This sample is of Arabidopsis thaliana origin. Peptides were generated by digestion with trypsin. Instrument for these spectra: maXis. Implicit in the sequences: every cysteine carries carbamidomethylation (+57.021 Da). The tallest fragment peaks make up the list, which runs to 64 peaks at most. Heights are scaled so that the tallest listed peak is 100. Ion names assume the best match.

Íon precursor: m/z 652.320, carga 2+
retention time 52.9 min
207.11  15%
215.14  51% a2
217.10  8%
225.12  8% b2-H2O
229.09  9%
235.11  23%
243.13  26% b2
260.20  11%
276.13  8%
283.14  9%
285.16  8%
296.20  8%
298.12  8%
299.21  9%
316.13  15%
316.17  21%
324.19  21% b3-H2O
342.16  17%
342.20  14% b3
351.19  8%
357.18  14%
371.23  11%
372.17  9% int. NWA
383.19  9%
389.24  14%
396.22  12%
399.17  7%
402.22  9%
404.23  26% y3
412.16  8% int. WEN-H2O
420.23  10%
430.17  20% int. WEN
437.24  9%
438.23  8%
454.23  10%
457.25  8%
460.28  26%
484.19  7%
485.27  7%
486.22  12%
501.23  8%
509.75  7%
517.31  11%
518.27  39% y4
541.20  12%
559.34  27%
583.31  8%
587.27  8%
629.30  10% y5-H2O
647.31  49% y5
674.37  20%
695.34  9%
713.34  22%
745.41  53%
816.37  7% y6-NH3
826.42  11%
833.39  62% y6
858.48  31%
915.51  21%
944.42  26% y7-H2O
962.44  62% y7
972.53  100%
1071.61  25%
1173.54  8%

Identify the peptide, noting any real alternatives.
ELVEWENWAK
Reliability: 99%

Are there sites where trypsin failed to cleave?
Count: 0.